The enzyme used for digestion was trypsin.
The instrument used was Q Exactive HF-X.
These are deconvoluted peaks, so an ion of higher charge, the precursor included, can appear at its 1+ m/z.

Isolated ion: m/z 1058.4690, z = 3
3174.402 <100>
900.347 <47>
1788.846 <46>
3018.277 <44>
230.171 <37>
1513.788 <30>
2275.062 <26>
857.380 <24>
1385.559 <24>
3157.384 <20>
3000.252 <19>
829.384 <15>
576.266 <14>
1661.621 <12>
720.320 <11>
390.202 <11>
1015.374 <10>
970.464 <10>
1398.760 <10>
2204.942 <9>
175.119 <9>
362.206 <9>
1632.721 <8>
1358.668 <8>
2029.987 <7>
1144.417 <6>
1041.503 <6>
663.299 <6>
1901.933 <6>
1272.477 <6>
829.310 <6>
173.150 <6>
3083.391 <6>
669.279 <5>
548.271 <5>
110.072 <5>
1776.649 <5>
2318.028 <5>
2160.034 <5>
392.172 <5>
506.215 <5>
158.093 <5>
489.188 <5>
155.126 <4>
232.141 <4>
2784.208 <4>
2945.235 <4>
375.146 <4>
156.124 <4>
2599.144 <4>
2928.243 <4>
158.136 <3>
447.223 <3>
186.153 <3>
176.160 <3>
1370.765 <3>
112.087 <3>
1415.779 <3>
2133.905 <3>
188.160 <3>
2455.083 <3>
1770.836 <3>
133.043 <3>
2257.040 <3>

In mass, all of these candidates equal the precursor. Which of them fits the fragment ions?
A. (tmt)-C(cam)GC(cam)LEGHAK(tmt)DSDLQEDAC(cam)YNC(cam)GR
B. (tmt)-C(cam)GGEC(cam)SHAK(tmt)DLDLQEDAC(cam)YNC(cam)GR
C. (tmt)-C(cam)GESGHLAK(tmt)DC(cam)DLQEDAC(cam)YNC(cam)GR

The peptide is (tmt)-C(cam)GESGHLAK(tmt)DC(cam)DLQEDAC(cam)YNC(cam)GR (C).

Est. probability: 99%
Fragment ions: y1 175.119 | y2 232.141 | y3 392.172 | y4 506.215 | y5 669.279 | y6 829.310 | y7 900.347 | y8 1015.374 | y9 1144.417 | y10 1272.477 | y11 1385.559 | y22 2784.208 | b1 390.202 | b2 447.223 | b3 576.266 | b4 663.299 | b5 720.320 | b6 857.380 | b7 970.464 | b8 1041.503 | b9 1398.760 | b10 1513.788 | b12 1788.846 | b13 1901.933 | b14 2029.987 | y1-NH3 158.093 | y3-NH3 375.146 | y4-NH3 489.188 | b12-H2O 1770.836 | b16-NH3 2257.040 | a1 362.206 | a3 548.271 | a6 829.384 | a9 1370.765 | imm(H) 110.072 | imm(R-NH3) 112.087 | imm(C(cam)) 133.043 | cleaved tag 230.171